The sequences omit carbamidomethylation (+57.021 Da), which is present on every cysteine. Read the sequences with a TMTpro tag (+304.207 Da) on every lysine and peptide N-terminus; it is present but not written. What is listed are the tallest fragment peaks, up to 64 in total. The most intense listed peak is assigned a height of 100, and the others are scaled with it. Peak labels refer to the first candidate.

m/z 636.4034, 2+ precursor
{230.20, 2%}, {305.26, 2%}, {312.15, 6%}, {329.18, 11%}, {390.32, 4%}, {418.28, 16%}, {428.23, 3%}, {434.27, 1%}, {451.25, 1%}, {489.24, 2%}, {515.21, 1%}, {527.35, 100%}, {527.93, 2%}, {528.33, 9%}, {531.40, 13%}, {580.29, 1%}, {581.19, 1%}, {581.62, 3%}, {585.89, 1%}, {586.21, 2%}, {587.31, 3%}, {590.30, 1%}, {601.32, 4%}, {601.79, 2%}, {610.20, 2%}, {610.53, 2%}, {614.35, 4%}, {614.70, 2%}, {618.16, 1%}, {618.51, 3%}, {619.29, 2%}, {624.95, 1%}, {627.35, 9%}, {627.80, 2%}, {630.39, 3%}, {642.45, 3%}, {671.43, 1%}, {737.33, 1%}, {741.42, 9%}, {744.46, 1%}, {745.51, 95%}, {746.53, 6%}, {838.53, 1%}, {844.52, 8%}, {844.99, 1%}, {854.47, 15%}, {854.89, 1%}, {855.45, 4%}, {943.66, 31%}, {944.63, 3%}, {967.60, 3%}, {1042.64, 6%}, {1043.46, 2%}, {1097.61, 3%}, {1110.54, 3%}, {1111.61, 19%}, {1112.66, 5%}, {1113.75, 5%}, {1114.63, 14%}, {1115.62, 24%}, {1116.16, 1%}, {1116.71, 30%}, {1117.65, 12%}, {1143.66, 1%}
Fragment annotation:
y3-NH3: 312.15
y3: 329.18
a1: 390.32
b1: 418.28
y4: 428.23
y5: 527.35
b2: 531.40
parent-H2O 2+: 627.35
b3: 630.39
y6: 642.45
y7: 741.42
b4: 745.51
b4 isotope: 746.53
b5: 844.52
y8: 854.47
b6: 943.66
b6 isotope: 944.63
b8: 1097.61
Best hit: LIVDVVPGR
Reliability: 99%
Close rivals: nothing close
Modified residues: only the fixed ones; Elemental formula: C52[13C]7H103N13[15N]2O15; Monoisotopic mass: 1270.7934 Da; Error: -0.9 ppm; Explained intensity: 63%; Bonds covered: 7 of 8; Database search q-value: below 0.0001; Protein match: UDP-glucose 4-epimerase (KY5_0767, A0A291Q2S5); Location: 94-102; Protein's organism: Streptomyces formicae; Neutral mass: 1270.792 Da; Order taken from the database: P7-G8

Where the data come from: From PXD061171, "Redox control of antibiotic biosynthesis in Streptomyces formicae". The sample analysed here came from Streptomyces formicae. Experimental condition: material: whole-cell biomass; medium: SFM agar; time: 5 days growth. Enzyme: trypsin. Measured on Orbitrap Eclipse (CID). Fragment masses are of low resolution, good to about 0.5 m/z.